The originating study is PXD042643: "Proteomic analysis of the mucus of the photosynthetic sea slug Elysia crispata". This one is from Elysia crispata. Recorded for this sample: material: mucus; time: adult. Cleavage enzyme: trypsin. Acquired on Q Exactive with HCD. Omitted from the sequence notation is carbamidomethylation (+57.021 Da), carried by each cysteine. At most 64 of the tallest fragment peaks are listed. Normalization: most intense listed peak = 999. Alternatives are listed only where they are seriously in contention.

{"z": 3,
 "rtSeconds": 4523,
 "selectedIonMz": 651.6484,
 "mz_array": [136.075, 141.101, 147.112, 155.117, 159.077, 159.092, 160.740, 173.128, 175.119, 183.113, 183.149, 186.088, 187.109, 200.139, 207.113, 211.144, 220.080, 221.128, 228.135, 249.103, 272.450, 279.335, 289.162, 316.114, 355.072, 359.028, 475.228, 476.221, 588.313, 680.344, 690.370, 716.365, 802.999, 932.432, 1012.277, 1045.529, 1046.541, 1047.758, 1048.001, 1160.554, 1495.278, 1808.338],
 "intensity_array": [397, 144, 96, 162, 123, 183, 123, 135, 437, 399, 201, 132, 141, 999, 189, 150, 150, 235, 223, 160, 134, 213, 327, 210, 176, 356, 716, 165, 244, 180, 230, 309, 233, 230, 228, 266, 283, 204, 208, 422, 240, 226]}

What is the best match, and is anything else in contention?
NLADEIHDLTDQLGEGGR
Confidence: secure

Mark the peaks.
175.12	y1
200.14	a2
228.14	b2
289.16	y3
316.11	int(ADE)
475.23	y5
588.31	y6
716.37	y7
932.43	y9
1045.53	y10
1046.54	y10 isotope
1160.55	y11